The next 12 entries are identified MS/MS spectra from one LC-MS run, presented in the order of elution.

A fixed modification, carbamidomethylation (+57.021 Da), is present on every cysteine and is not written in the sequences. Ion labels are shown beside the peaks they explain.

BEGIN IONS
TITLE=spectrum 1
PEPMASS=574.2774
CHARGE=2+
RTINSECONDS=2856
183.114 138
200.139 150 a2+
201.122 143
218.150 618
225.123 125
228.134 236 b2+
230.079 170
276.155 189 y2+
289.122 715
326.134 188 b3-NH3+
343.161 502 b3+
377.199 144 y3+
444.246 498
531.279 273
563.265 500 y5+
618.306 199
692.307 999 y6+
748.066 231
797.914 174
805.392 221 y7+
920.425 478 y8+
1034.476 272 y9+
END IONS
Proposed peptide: INDIEGETEK (secure, 99%)
PTMs: none
Molecular formula: C47H78N12O21
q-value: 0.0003
Residues the ladder does not order: G6-E7, E9-K10

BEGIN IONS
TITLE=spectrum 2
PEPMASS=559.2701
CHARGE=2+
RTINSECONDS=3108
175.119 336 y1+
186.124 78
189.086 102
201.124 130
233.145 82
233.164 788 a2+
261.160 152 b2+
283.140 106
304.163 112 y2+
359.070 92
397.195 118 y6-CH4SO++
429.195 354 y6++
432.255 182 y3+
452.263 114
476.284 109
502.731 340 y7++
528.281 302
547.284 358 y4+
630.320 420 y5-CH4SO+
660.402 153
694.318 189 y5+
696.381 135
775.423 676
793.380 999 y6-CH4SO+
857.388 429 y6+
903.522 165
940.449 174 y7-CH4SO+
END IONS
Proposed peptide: IFYM(+15.99)DKER (secure, 99%)
PTMs: oxidation on M4
Molecular formula: C50H76N12O15S
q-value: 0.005
Residues the ladder does not order: none

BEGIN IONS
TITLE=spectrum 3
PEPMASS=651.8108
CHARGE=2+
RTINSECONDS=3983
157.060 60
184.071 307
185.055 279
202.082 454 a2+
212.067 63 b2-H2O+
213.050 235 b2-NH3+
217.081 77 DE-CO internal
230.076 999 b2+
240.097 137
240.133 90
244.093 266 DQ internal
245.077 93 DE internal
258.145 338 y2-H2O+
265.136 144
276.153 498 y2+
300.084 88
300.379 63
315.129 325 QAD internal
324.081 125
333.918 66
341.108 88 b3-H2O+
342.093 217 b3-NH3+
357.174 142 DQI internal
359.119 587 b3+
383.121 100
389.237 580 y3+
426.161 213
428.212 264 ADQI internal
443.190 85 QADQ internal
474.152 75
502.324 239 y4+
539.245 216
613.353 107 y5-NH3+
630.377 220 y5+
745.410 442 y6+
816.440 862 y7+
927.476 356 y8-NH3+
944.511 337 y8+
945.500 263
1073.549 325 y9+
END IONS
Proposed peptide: NDEQADQIIEK (secure, 99%)
PTMs: none
Molecular formula: C53H87N15O23
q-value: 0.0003
Residues the ladder does not order: N1-D2, E10-K11

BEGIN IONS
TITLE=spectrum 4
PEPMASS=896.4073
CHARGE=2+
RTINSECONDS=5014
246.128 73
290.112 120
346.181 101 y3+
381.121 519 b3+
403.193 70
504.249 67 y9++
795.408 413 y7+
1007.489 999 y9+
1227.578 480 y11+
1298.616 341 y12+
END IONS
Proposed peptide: YGCIAGYPDGTYKGNR (probable, 90%)
PTMs: only the fixed ones
Molecular formula: C78H114N22O25S
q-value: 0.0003
Residues the ladder does not order: Y1-C3, G6-Y7, P8-D9, G10-K13, G14-R16

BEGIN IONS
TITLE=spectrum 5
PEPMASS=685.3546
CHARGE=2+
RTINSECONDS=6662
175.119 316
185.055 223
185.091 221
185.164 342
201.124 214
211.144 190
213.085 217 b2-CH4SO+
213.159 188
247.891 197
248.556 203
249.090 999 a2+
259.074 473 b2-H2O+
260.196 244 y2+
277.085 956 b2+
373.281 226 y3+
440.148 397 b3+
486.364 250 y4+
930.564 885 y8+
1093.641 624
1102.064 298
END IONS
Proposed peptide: M(+15.99)EYSQTQLLLK (secure, 99%)
PTMs: oxidation on M1
Molecular formula: C60H100N14O20S
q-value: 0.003
Residues the ladder does not order: M1-E2, S4-Q7, L10-K11

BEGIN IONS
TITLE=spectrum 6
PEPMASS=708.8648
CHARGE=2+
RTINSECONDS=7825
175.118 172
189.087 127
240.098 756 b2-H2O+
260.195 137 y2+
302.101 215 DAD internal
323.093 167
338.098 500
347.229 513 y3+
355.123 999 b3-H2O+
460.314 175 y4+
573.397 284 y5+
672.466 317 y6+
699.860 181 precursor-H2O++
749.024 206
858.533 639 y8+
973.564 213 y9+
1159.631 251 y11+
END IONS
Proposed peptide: EQDADGEVLLSIK (secure, 99%)
PTMs: none
Molecular formula: C60H101N15O24
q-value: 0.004
Residues the ladder does not order: E1-Q2, D3-A4, G6-E7, I12-K13

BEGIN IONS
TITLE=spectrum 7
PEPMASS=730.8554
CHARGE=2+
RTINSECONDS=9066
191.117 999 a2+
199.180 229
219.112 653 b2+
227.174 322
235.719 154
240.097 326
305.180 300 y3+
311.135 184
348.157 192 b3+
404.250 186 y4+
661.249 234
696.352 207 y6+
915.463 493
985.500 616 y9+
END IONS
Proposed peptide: AFEQAFAEYVGTK (secure, 99%)
PTMs: none
Molecular formula: C68H97N15O21
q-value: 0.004
Residues the ladder does not order: A1-F2, A5-A7, E8-Y9, G11-K13

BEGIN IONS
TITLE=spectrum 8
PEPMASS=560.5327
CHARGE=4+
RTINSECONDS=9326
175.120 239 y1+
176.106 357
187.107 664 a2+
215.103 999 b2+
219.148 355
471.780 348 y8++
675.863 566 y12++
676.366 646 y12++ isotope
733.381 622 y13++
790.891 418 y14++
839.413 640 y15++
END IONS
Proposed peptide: VDVFTPDDHVGDVIGDLNRR (probable, 90%)
PTMs: none
Molecular formula: C96H151N29O33
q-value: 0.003
Residues the ladder does not order: V1-D2, V3-T5, H9-D12, V13-R19

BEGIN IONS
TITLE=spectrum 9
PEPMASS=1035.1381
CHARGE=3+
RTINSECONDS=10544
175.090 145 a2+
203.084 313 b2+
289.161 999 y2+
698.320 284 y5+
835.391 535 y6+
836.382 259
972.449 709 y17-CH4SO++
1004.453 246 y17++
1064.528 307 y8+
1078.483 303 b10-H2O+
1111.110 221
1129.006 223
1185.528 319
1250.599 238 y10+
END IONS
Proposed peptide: AMFNDGVLTFPAM(+15.99)NVNDADTKHFFDNR (probable, 90%)
PTMs: oxidation on M13
Molecular formula: C136H199N37O43S2
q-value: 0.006
Residues the ladder does not order: A1-M2, F3-F10, P11-D17, A18-D19, T20-K21, F23-D25, N26-R27

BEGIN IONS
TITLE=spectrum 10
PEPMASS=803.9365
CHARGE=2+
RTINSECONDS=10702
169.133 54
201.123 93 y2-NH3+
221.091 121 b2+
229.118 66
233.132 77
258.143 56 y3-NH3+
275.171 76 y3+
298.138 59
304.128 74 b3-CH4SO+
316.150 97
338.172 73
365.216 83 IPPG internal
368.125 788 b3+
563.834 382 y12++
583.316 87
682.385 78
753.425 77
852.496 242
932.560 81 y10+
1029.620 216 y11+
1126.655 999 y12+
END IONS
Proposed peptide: GYM(+15.99)IPPGLAFVAVGAK (probable, 90%)
PTMs: oxidation on M3
Molecular formula: C76H119N17O19S
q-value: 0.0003
Residues the ladder does not order: G1-Y2, G7-V13, G14-K16

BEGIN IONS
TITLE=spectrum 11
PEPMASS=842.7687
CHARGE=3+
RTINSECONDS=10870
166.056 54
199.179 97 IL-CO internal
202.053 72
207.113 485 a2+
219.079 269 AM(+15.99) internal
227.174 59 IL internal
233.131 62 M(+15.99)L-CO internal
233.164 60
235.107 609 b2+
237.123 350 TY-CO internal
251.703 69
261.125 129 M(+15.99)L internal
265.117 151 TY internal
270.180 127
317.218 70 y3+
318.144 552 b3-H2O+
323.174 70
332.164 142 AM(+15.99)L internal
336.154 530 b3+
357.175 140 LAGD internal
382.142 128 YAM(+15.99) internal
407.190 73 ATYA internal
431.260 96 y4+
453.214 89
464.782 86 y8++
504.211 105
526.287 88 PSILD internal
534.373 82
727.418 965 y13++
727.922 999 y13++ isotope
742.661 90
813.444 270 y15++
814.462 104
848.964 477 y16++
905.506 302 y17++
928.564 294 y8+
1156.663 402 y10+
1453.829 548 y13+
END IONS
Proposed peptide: YATYAM(+15.99)LAGDPSILDERVLNGLK (probable, 90%)
PTMs: oxidation on M6
Molecular formula: C112H180N28O36S
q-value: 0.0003
Residues the ladder does not order: Y1-A2, Y4-M6, G9-D10, P11-I13, L14-D15, E16-L19, G21-K23

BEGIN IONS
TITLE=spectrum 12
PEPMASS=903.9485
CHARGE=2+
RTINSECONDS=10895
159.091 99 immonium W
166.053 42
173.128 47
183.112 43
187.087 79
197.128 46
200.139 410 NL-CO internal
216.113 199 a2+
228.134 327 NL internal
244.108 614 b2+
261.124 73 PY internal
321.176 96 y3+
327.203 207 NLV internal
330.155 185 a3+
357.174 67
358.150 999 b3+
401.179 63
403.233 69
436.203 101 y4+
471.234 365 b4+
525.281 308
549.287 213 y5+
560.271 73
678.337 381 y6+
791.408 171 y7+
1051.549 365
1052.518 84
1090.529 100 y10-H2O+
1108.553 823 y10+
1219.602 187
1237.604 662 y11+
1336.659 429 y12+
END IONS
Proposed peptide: GWNLVEGPYIELDSSK (secure, 99%)
PTMs: none
Molecular formula: C82H123N19O27
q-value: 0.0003
Residues the ladder does not order: G1-W2, G7-Y9, S14-K16

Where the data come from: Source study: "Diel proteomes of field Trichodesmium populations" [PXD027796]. Field populations of the nitrogen-fixing cyanobacterium Trichodesmium were sampled over a diel cycle in the subtropical Atlantic to follow day-night oscillations of the proteome. Colonies were collected in biological triplicate at several time points, and the study asks how photosynthesis and nitrogen fixation can occur together during the day. Conditions of this sample: organism: Trichodesmium; material: colonies of mixed morphology; setting: open ocean surface, subtropical Atlantic; extract: SDS protein extract, tryptic digest. The sample was digested using trypsin. The instrument used was Q Exactive HF.